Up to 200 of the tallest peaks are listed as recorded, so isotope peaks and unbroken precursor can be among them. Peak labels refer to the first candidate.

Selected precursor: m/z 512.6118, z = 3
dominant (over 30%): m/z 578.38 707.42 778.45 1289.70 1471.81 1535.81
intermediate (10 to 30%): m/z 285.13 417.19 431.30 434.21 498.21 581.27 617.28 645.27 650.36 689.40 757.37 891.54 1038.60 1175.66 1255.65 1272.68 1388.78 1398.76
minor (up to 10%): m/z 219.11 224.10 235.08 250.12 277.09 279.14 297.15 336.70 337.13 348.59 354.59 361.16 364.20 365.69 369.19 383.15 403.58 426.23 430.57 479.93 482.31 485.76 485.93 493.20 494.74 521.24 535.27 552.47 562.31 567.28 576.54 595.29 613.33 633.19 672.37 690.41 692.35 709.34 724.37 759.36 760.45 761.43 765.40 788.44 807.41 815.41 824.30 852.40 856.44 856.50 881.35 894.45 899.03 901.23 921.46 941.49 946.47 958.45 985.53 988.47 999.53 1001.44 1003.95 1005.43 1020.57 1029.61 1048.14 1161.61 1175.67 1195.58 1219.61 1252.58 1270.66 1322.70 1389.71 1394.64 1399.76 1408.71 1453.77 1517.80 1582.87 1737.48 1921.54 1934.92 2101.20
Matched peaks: 778.45 y6, 707.42 y5, 1535.81 prec, 578.38 y4, 1289.70 y10, 645.27 b5, 891.54 y7, 1038.60 y8, 434.21 b4-CH4SO, 1272.68 y10-NH3, 1175.66 y9, 498.21 b4, 617.28 a5, 431.30 y3, 1388.78 y11, 689.40 y5-H2O, 690.41 y5-H2O iso1, 765.40 b7-CH4SO, 761.43 y6-NH3, 958.45 b8, 430.57 y10+++, 1389.71 b11, 760.45 y6-H2O, 297.15 b3-CH4SO, 219.11 a2
Candidates, best first:
1. M[Oxidation]VNHFIAEFKRK (confidence 0.99)
Modifications: oxidation on M1; Formula: C70H110N20O17S; Calculated monoisotopic mass: 1534.8079 Da; Precursor mass error: +3.7 ppm; Share of listed intensity explained: 50%; Bond coverage: 10 of 11; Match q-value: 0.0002; Stretches of unproven order: K10-R11

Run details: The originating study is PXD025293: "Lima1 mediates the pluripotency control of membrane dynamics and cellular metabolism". The sample under study is from Mus musculus. Conditions of this sample: treatment: proximity-dependent biotinylation of Lima1 interactors; extract: anti-biotin antibody enrichment of biotinylated peptides. Proteolysis was carried out with trypsin. MS/MS acquired on timsTOF Pro. These are deconvoluted peaks, so an ion of higher charge, the precursor included, can appear at its 1+ m/z.